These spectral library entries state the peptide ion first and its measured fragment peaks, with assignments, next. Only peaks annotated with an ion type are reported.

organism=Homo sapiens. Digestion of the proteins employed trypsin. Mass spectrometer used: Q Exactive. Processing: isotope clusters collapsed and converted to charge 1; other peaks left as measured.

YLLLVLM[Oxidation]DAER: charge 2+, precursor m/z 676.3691
136.075	8394 immonium Y
175.118	1892 y1
249.159	9448 a2
277.154	10000 b2
326.244	477 int(LLV)
375.200	2166 y3
390.238	3078 b3
573.261	1506 y5-CH4SO
637.260	1006 y5
686.346	4493 y6-CH4SO
750.343	4807 y6
785.414	6135 y7-CH4SO
849.410	5233 y7
898.491	5765 y8-CH4SO
962.488	4600 y8
1011.581	5547 y9-CH4SO
1075.573	3083 y9
1159.608	2001 b10-H2O
Posterior probability: 99%

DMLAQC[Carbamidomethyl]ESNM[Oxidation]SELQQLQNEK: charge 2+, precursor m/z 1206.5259
101.071	542 immonium Q
104.053	602 immonium M
129.102	2278 y1-H2O
147.112	2463 y1
185.128	634 int(LA)
216.097	577 int(NE-CO)
219.080	3794 a2
244.093	569 int(NE)
247.073	10000 b2
272.068	485 int(C[Carbamidomethyl]E-H2O)
276.154	1111 y2
289.096	580 int(QC[Carbamidomethyl])
290.077	640 int(C[Carbamidomethyl]E)
360.158	6807 b3
373.170	1869 y3-NH3
390.198	7197 y3
431.195	3413 b4
500.242	2227 y4-H2O
501.229	2715 y4-NH3
518.254	4624 y4
631.339	7466 y5
719.277	754 b6
742.371	1109 y6-NH3
759.393	5454 y6
870.428	2079 y7-NH3
887.449	2559 y7
1000.535	2905 y8
1129.584	1018 y9
1216.600	3677 y10
1363.648	590 y11
1500.718	617 y13-CH4SO
Posterior probability: 99%

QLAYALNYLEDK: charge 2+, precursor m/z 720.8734
101.071	693 a1
129.102	1987 y1-H2O
130.086	656 y1-NH3
136.075	10000 immonium Y
147.112	1315 y1
207.112	1356 int(AY-CO)
214.154	4883 a2
224.138	1606 b2-H2O
225.122	916 b2-NH3
228.134	584 int(LN)
235.106	833 int(AY)
242.149	2371 b2
262.139	2318 y2
278.112	704 int(NY)
295.175	1100 b3-H2O
296.158	1360 b3-NH3
299.171	599 int(ALN)
306.143	542 int(AYA)
313.185	1840 b3
348.191	315 int(LAY)
373.170	1796 y3-H2O
458.238	602 b4-H2O
459.220	1344 b4-NH3
462.232	821 int(YALN)
504.266	2231 y4
521.223	329 int(YLED)
529.272	608 b5-H2O
530.258	827 b5-NH3
642.355	425 b6-H2O
667.328	2261 y5
756.400	1396 b7-H2O
781.368	2988 y6
894.455	3479 y7
919.461	1116 b8-H2O
965.487	4534 y8
1032.538	323 b9-H2O
1128.551	2651 y9
1161.579	452 b10-H2O
1199.588	3887 y10
Posterior probability: 99%

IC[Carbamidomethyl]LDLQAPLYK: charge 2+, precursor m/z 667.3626
101.071	309 immonium Q
129.102	649 y1-H2O
130.086	543 y1-NH3
133.043	1345 immonium C(cam)
136.075	612 immonium Y
147.112	1170 y1
183.148	562 int(PL-CO)
201.123	460 int(LD-CO)
211.143	1063 int(PL)
229.119	482 int(LD)
242.149	478 int(LQ)
246.126	4819 a2
274.121	6509 b2
282.181	413 int(APL)
292.164	468 y2-H2O
310.175	3093 y2
313.187	385 int(LQA)
342.204	272 int(LDL)
357.176	699 int(DLQ)
374.207	1146 int(PLY)
389.148	2808 int(C[Carbamidomethyl]LD)
423.259	476 y3
428.213	967 int(DLQA)
445.243	361 int(APLY)
470.259	287 int(LDLQ)
474.238	231 a4
502.231	1022 b4
502.302	372 y4-H2O
520.312	10000 y4
591.349	3687 y5
702.387	947 y6-NH3
719.407	1622 y6
832.489	2634 y7
930.492	244 y8-NH3
947.516	5312 y8
1042.583	280 y9-H2O
1060.601	5464 y9
1202.619	399 y10-H2O
1220.628	1340 y10
Posterior probability: 99%

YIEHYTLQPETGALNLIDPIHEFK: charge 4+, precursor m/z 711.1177
101.071	2939 immonium Q
110.071	2615 immonium H
120.081	1014 immonium F
129.102	1015 y1-H2O
136.075	4644 immonium Y
147.113	1246 y1
199.107	1498 int(PE-CO)
225.123	977 y5 3+
227.102	2617 int(PE)
228.133	1151 int(LN)
230.113	916 int(TGA)
242.149	3542 int(LQ)
249.097	718 int(EH-H2O)
249.159	1871 a2
267.108	1899 int(EH)
294.180	1177 y2
328.150	1182 int(PET)
380.190	771 int(IEH)
456.205	1089 int(QPET)
477.242	1495 int(PIHE)
543.254	1353 b4
560.282	3059 y4
569.294	894 int(PETGAL)
678.320	960 a5
706.314	1617 b5
770.418	10000 y6
779.370	746 a6
789.354	3123 b6-H2O
807.366	5278 b6
885.443	5684 y7
892.455	1031 a7
902.437	2205 b7-H2O
920.452	2942 b7
998.530	3457 y8
1048.503	1991 b8
1111.611	1390 y9
1225.650	1157 y10
1338.744	750 y11
1793.945	2893 y16
Posterior probability: 99%

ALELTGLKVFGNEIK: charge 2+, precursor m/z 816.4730
102.055	1250 immonium E
120.081	1760 immonium F
129.102	5551 y1-H2O
130.086	1714 y1-NH3
147.112	5939 y1
157.133	6080 a2
185.128	10000 b2
260.195	3105 y2
314.169	7562 b3
585.323	1076 b6
603.349	1060 y11 2+
707.368	3241 y6
806.440	1543 y7
934.524	3181 y8
1104.634	3993 y10
1205.680	6857 y11
Posterior probability: 99%